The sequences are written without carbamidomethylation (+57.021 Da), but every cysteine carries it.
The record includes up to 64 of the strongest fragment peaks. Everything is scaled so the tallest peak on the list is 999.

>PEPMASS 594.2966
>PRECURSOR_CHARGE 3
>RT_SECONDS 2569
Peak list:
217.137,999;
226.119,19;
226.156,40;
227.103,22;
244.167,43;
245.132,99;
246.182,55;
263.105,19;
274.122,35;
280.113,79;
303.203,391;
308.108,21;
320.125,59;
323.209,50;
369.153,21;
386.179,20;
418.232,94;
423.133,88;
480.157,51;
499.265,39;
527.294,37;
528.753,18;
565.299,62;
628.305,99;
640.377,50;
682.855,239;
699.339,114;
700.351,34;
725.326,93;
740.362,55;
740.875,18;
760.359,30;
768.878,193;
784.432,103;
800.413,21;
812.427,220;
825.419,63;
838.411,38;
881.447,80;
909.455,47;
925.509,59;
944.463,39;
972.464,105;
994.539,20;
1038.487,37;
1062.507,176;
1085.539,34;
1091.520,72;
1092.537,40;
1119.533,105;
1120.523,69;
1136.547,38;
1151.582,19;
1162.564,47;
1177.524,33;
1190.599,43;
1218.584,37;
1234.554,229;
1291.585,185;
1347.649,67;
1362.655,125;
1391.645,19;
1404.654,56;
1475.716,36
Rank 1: MLGN(+0.98)GRLEALCFDGVK
Conf.: 99%
Also possible: none
Modifications: deamidation on N4
Formula: C76H125N21O24S2
Mass error: +1.8 ppm
Intensity explained: 52%
Bond coverage: 13 of 15
Organism: Homo sapiens
Measured neutral mass: 1779.868 Da
Explained peaks: a2 (217.137); b2 (245.132); y2 (246.182); int FD (263.105); int LC (274.122); int CF-28 (280.113); y3 (303.203); int CF (308.108); int FDG (320.125); int GN(+0.98)GR (386.179); y4 (418.232); int CFD (423.133); int CFDG (480.157); y5 (565.299); y12(2+) (682.855); y6 (725.326); y13(2+) (740.362); y14-17(2+) (760.359); y14(2+) (768.878); y15(2+) (825.419); y7 (838.411); y8 (909.455); y9 (1038.487); y10 (1151.582)

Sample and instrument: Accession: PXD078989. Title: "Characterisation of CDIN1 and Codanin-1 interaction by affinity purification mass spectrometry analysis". The sample was taken from Homo sapiens. FLAG-M2 magnetic bead immunoprecipitation; on-bead urea denaturation, TCEP reduction, chloroacetamide alkylation, LysC/trypsin digestion, C18 stage tip cleanup (SP3 for detergent-containing samples); LC-MS/MS on Q Exactive. Recorded for this sample: strain: HUDEP-2. The protein sample was treated with trypsin for digestion. Tandem mass spectra were obtained on Q Exactive by means of HCD fragmentation.